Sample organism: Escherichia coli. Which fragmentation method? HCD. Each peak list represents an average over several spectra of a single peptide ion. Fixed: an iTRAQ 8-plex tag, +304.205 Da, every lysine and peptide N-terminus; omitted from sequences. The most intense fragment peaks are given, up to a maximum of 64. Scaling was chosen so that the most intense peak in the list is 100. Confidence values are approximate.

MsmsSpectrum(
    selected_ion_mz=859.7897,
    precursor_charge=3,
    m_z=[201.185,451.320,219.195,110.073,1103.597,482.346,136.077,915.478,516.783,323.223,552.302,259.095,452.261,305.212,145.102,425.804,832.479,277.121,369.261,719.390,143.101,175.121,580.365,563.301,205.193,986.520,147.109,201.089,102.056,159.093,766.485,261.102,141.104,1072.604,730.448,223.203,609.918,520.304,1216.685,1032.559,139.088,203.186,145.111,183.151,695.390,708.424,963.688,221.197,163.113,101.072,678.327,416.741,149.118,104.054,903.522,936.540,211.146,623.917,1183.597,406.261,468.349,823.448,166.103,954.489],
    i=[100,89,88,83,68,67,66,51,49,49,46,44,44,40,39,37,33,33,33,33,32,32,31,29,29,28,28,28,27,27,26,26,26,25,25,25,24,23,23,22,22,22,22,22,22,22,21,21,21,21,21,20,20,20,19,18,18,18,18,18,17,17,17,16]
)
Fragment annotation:
m/z 451.32: y1+
m/z 580.37: y2+
m/z 695.39: y3+
m/z 915.48: y5+
m/z 986.52: y6+
m/z 406.26: b1+
m/z 719.39: b4+
m/z 832.48: b5+
m/z 903.52: b6+
m/z 1032.56: b7+
m/z 1103.60: b8+
m/z 1216.69: b9+
m/z 102.06: imm. E
m/z 136.08: imm. Y
m/z 305.21: tag ion
Candidate: TSPEIAEAIFEVAGYDEK
Chance of being right: 99%
Next best: none in contention
PTMs: only the fixed ones | From protein: Uncharacterized protein YccJ (yccJ, P0AB14) | Position in protein: 20-37